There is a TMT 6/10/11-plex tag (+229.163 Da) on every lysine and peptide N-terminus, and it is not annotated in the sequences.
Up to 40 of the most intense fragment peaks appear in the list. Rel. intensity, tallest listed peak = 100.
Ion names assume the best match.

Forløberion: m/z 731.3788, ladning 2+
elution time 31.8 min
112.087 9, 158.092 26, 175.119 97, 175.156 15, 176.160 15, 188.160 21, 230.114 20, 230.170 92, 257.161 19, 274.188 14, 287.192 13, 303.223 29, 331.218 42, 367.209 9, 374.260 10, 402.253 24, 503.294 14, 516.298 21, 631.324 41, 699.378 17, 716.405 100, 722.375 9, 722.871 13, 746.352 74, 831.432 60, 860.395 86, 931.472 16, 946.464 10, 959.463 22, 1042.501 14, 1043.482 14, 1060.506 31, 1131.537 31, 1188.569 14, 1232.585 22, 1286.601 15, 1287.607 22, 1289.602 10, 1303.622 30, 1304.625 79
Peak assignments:
ion	m/z
imm R-NH3	112.087
y1-NH3	158.092
y1	175.119
internal TQ	230.114
tag ion	230.170
y2-NH3	257.161
y2	274.188
a1	303.223
b1	331.218
a2	374.260
b2	402.253
y4	503.294
b3	516.298
b4	631.324
y6-NH3	699.378
y6	716.405
prec-H2O++	722.375
prec-NH3++	722.871
b5	746.352
y7	831.432
b6	860.395
a7	931.472
y8	946.464
b7	959.463
b8-H2O	1042.501
b8-NH3	1043.482
b8	1060.506
y10	1131.537
b9	1188.569
Suggested sequence: TANDDNVTQVR (confidence 0.99)
Modifications: only the fixed ones | Elemental formula: C56[13C]4H101N18[15N]O23 | Error: +0.6 ppm | Intensity explained: 79% | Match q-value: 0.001 | From protein: Catalase (CAT, P04040) | Taxon: Homo sapiens | Peptide ends: one end was not made by the enzyme | Residues whose order the peaks leave open: none

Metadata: Sample organism: Homo sapiens. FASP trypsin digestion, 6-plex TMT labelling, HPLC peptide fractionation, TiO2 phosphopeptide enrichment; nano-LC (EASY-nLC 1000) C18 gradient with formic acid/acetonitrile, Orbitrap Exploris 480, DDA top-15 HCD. For digestion, trypsin was used. The technique used to fragment the peptides was HCD.